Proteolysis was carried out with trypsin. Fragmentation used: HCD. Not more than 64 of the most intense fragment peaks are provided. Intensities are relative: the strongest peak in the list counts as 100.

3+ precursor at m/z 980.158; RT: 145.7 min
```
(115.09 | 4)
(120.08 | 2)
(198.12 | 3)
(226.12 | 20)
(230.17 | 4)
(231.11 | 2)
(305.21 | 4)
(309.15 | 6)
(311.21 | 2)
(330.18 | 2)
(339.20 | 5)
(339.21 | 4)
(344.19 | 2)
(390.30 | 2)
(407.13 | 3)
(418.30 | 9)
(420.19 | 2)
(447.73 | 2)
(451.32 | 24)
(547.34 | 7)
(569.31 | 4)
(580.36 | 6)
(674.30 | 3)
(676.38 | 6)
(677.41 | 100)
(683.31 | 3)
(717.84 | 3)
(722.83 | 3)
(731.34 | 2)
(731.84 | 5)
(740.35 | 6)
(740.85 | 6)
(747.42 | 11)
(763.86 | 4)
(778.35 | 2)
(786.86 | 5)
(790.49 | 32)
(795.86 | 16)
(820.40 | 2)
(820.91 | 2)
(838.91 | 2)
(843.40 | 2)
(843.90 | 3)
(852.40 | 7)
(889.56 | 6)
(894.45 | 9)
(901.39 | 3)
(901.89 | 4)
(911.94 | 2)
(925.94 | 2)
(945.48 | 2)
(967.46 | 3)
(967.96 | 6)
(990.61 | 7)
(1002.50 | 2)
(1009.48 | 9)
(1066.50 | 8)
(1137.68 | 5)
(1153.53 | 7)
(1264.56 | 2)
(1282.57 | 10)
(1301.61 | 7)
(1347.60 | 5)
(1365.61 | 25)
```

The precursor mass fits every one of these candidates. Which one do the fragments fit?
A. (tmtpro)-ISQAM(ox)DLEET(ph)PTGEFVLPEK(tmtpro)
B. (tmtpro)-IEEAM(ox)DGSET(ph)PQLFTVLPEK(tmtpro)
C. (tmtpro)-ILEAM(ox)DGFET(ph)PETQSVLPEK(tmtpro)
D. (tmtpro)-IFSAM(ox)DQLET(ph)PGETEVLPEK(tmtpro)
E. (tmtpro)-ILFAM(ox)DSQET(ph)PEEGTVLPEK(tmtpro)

B. b and y ions matched: 8 for A, 17 for B, 7 for C, 7 for D and 8 for E.

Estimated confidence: firm, 99%
Peak labels: 120.08 is F immonium; 198.12 is internal PQ-CO; 226.12 is internal PQ; 305.21 is cleaved tag; 339.20 is internal PQL; 339.21 is y3^2+; 390.30 is a1; 407.13 is internal T(ph)PQ; 418.30 is b1; 451.32 is y1; 547.34 is b2; 580.36 is y2; 676.38 is b3; 677.41 is y3; 747.42 is b4; 790.49 is y4; 889.56 is y5; 894.45 is b5; 945.48 is b6-CH4SO; 990.61 is y6; 1002.50 is b7-CH4SO; 1009.48 is b6; 1066.50 is b7; 1137.68 is y7; 1153.53 is b8; 1264.56 is b9-H2O; 1282.57 is b9; 1365.61 is b10-H3PO4